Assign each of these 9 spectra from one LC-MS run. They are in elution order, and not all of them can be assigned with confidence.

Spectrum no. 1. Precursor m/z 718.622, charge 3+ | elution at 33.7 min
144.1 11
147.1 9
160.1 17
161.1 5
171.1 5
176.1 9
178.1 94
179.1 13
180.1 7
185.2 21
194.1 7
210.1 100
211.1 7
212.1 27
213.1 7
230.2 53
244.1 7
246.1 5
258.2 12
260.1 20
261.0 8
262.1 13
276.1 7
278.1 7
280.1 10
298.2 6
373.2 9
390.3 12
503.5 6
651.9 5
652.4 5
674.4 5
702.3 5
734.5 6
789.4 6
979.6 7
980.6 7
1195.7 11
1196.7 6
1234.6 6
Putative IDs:
#1 (+57.02)-SLDEC(+57.02)C(+57.02)HSESSAAC(+57.02)LNEK (0.65)
#2 other (0.35)
Observed mass: 2152.844 Da
Annotated peaks: {"178.1": "b3-H2O²⁺", "230.2": "a2", "390.3": "y3", "258.2": "b2", "1195.7": "y11", "147.1": "y1", "373.2": "b3", "979.6": "y9", "276.1": "y2", "1196.7": "y11 M+1", "503.5": "y4", "734.5": "y6"}

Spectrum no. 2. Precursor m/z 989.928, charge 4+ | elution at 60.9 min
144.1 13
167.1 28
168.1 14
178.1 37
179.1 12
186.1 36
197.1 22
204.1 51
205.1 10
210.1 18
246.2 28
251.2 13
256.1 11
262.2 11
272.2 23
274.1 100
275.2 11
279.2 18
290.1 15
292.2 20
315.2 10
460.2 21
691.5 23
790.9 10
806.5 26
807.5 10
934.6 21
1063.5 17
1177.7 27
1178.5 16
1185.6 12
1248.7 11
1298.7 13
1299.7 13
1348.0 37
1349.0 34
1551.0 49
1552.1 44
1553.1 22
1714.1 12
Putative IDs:
#1 (+43.01)-MVQEQC(+57.02)C(+57.02)HNQLEELHC(+57.02)ATGINLANEQDSC(+57.02)TAPR (0.35)
#2 other (0.65)
Observed mass: 3955.683 Da
Annotated peaks: {"274.1": "b2", "246.2": "a2", "1177.7": "y10", "806.5": "y7", "691.5": "y6", "272.2": "y2", "934.6": "y8", "1063.5": "y9", "1178.5": "y10 M+1", "1298.7": "b21²⁺", "1714.1": "y29²⁺", "1248.7": "y11", "807.5": "y7 M+1"}

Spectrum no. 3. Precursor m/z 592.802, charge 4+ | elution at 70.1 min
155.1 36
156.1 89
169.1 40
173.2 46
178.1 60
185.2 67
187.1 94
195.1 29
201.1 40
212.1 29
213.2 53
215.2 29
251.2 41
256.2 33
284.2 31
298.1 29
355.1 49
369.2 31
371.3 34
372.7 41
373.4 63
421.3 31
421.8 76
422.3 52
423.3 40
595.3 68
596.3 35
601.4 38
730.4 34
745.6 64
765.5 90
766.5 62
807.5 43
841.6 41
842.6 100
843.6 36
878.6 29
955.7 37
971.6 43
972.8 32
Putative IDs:
#1 (+57.02)-AVGHLDDLPGTLSDLSDLHAHK (0.30)
#2 AVGH(+57.02)LDDLPGTLSDLSDLHAHK (0.10)
#3 other (0.60)
Same sequence; the site is what is uncertain.
Observed mass: 2367.179 Da
Annotated peaks (first sequence): {"765.5": "b7", "422.3": "b4", "355.1": "y3", "807.5": "y7", "284.2": "y2", "212.1": "b4²⁺", "878.6": "b8"}

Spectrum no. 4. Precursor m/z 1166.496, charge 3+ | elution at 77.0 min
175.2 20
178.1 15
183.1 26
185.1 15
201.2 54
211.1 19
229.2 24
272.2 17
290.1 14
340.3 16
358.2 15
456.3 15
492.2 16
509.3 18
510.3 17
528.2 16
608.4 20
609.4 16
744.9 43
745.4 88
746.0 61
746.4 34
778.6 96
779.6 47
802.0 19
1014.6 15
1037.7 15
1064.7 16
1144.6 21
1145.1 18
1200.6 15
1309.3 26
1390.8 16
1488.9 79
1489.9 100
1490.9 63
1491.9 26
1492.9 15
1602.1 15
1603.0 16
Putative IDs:
#1 EVEC(+57.02)TTYSEIC(+57.02)TMEYLPH(+57.02)C(+57.02)GSDGIVYGNR (0.30)
#2 other (0.70)
Observed mass: 3496.466 Da
Annotated peaks: {"778.6": "y7", "1488.9": "y13", "201.2": "a2", "779.6": "y7 M+1", "744.9": "y13²⁺", "229.2": "b2", "608.4": "y5", "175.2": "y1", "211.1": "b2-H2O", "509.3": "y4", "272.2": "y2-NH3", "340.3": "b3-H2O", "492.2": "y4-NH3", "358.2": "b3", "1037.7": "y10"}

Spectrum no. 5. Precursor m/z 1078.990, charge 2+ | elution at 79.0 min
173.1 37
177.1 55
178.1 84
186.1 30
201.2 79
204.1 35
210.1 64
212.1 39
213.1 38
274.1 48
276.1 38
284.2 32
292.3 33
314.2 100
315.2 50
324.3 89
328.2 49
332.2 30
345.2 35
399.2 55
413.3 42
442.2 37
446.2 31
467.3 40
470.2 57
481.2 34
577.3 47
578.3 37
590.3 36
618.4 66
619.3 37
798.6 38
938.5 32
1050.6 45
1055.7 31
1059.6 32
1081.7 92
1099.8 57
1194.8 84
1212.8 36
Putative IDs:
#1 (+57.02)-FFEHFGDLSSADAVMNNAK (0.20)
#2 FFE(+57.02)HFGDLSSADAVMNNAK (0.10)
#3 other (0.70)
Same sequence; the site is what is uncertain.
Observed mass: 2155.965 Da
Annotated peaks (first sequence): {"314.2": "y3-H2O", "324.3": "a2", "618.4": "b4", "177.1": "a1", "577.3": "y5", "1050.6": "b8", "467.3": "y9²⁺", "481.2": "b3", "446.2": "y4", "332.2": "y3"}

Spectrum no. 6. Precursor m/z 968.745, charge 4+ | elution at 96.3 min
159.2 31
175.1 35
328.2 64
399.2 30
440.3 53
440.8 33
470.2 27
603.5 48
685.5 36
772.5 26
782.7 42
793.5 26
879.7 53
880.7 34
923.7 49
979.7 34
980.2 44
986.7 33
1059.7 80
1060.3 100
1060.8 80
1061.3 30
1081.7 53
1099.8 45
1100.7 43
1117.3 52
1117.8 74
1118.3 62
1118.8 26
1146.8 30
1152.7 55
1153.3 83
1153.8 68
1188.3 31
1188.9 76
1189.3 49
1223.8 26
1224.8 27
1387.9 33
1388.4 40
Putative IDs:
#1 TDHPYASLTLPDDAAADC(+57.02)LFLRPGQPGLPPFLLHR (0.90)
Mods: carbamidomethylation on C18
Theoretical neutral mass: 3870.9516 Da
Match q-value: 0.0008
Observed mass: 3870.951 Da
Annotated peaks: {"1059.7": "y18²⁺", "1152.7": "y20²⁺", "879.7": "y7", "1117.3": "y19²⁺", "1099.8": "b10", "782.7": "y6", "685.5": "b6 or y5", "175.1": "y1", "979.7": "y17²⁺", "880.7": "y7 M+1", "986.7": "b9", "1188.3": "y21²⁺", "1146.8": "y10", "1223.8": "y22²⁺", "772.5": "b7"}

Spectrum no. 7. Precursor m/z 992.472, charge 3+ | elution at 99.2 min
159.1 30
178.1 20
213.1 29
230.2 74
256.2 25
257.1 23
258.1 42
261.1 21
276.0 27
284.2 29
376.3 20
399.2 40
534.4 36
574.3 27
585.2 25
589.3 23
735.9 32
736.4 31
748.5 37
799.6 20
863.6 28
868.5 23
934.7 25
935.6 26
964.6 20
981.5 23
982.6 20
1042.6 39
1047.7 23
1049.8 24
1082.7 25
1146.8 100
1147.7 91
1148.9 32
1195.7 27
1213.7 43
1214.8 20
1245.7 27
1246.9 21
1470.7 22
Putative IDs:
#1 (+57.02)-AEGNGNMHITLC(+57.02)DFIVPWDTLSATQK (0.35)
#2 AEGNGNMH(+57.02)ITLC(+57.02)DFIVPWDTLSATQK (0.15)
#3 AE(+57.02)GNGNMHITLC(+57.02)DFIVPWDTLSATQK (0.15)
#4 other (0.35)
Same sequence; the site is what is uncertain.
Observed mass: 2974.394 Da
Annotated peaks (first sequence): {"1146.8": "y10", "1147.7": "y10 M+1", "230.2": "a2", "258.1": "b2", "748.5": "y7", "534.4": "y5", "735.9": "b13²⁺", "159.1": "imm W", "863.6": "y8", "1195.7": "b11", "1245.7": "y11", "574.3": "y10²⁺", "1082.7": "b10", "1049.8": "y9", "868.5": "b8", "981.5": "b9", "1470.7": "b13", "1246.9": "y11 M+1", "376.3": "y3"}

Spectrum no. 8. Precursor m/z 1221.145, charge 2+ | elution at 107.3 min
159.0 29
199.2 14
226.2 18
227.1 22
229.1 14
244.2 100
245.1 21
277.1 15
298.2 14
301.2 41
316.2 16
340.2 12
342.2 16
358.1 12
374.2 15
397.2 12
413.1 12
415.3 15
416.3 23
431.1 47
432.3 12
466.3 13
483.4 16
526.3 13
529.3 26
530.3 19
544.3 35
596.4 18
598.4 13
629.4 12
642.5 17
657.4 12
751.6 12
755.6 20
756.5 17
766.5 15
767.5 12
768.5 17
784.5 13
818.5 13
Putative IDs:
#1 ILDEE(+57.02)VFEGDIQQLLIIGDPK (0.20)
#2 ILDE(+57.02)EVFEGDIQQLLIIGDPK (0.20)
#3 other (0.60)
Same sequence; the site is what is uncertain.
Observed mass: 2440.275 Da
Annotated peaks (first sequence): {"244.2": "y2", "529.3": "y5", "416.3": "y4", "227.1": "b2 or y2-NH3", "755.6": "y7", "226.2": "y2-H2O", "642.5": "y6", "342.2": "b3 or y3-NH3", "199.2": "a2", "629.4": "a5", "657.4": "b5"}

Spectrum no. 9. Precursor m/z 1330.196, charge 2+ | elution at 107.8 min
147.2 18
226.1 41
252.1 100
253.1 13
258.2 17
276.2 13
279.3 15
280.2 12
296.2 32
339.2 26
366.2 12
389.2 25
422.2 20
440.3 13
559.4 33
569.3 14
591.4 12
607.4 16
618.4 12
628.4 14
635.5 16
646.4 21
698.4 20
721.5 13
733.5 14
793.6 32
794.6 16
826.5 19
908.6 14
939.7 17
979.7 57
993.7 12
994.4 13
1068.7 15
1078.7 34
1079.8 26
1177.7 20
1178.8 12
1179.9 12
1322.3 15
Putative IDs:
#1 (+57.02)-QKPQITEEQLETVVADFSGLLEK (0.25)
#2 QK(+57.02)PQITEEQLETVVADFSGLLEK (0.20)
#3 QKPQITEE(+57.02)QLETVVADFSGLLEK (0.05)
#4 QKPQITE(+57.02)EQLETVVADFSGLLEK (0.05)
#5 other (0.45)
Same sequence; the site is what is uncertain.
Observed mass: 2658.377 Da
Annotated peaks (first sequence): {"979.7": "y9", "1078.7": "y10", "559.4": "y5", "296.2": "b2-H2O", "793.6": "y7", "1079.8": "y10 M+1", "389.2": "y3", "646.4": "y6", "1177.7": "y11", "147.2": "y1", "258.2": "y2-H2O", "794.6": "y7 M+1", "635.5": "b5-NH3", "908.6": "y8", "628.4": "y6-H2O", "994.4": "b8-NH3", "276.2": "y2", "993.7": "b8-H2O", "1178.8": "y11 M+1"}

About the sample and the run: Digest: trypsin. Fragmentation mode: HCD. Fragments were measured at unit resolution, so match them within 0.5 m/z.